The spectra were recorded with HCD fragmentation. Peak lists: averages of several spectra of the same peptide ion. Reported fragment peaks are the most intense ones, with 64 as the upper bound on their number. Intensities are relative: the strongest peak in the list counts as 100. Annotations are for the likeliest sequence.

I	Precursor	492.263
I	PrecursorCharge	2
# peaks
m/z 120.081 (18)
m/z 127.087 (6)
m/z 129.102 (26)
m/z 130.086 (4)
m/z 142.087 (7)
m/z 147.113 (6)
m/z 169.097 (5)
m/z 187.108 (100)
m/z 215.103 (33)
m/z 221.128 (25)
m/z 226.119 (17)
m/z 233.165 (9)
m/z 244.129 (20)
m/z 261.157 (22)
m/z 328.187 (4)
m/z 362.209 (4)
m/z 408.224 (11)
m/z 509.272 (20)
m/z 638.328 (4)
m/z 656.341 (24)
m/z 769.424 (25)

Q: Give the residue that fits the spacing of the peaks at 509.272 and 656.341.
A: That is a gap of 147.069, so it matches phenylalanine (F) (residue mass 147.068).

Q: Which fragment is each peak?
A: [(120.081, "imm F"), (129.102, "y1-H2O+"), (130.086, "y1-NH3+"), (147.113, "y1+"), (187.108, "a2+"), (215.103, "b2+"), (244.129, "y2-NH3+"), (261.157, "y2+"), (328.187, "b3+"), (362.209, "LFT internal"), (408.224, "y3+"), (509.272, "y4+"), (638.328, "y5-H2O+"), (656.341, "y5+"), (769.424, "y6+")]

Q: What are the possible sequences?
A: DVLFTFNK, high, 99%

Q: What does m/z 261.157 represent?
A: m/z 261.157 is due to y2+, that is, the last 2 residues (NK), charge 1+.

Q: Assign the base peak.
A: At m/z 187.108: a2+, corresponding to the first 2 residues (DV), charge 1+, minus CO.

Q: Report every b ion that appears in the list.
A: b2 and b3.